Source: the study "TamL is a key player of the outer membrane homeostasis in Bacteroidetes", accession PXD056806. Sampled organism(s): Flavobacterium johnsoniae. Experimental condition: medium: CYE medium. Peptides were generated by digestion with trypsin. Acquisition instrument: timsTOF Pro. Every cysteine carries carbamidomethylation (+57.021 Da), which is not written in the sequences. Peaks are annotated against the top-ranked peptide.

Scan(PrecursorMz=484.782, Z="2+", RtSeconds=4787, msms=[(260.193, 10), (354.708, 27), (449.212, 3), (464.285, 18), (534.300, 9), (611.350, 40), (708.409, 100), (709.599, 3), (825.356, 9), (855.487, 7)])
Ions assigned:
y2: 260.193
y6²⁺: 354.708
y4: 464.285
y5: 611.350
y6: 708.409
y7: 855.487
Putative IDs:
* LFPFGFLK 99%
Calculated monoisotopic mass: 967.5531 Da; Matched intensity: 89%; Backbone bonds with an ion: 5 of 7; Protein: GTP cyclohydrolase (SAMN05444388_105167, A0A1M5NY42); Position in protein: 284-291; Precursor neutral mass: 967.549 Da